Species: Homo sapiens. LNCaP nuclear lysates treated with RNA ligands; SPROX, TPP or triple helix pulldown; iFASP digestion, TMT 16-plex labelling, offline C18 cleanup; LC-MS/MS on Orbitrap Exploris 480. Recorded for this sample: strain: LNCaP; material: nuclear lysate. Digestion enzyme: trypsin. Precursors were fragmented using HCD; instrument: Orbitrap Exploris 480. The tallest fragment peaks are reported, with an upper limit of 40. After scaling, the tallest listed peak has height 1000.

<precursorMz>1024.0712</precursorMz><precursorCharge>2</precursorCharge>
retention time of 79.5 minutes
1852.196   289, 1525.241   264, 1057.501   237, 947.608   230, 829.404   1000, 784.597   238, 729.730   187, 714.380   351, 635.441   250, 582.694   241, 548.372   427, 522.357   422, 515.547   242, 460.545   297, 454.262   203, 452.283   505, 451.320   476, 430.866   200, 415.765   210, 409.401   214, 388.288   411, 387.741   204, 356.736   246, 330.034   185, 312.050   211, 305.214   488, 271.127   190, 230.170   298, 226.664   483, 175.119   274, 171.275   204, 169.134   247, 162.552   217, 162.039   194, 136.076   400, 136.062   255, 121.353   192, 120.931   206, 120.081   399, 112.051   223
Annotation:
y1: 451.320
y2: 522.357
y3: 635.441
b1: 452.283
b3: 714.380
b4: 829.404
b6: 1057.501
imm(F): 120.081
whole tag: 305.214
Proposed peptide: [TMTpro]-FFDDPMLLELAK[TMTpro] (very high)
Mods: a TMTpro tag on the N-terminus and a TMTpro tag on K12 | Precursor mass error: -3.8 ppm | Matched intensity: 34% | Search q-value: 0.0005 | From protein: 116 kDa U5 small nuclear ribonucleoprotein component (EFTUD2, Q15029) | Order taken from the database: F2-D3, P5-M6, L7-E9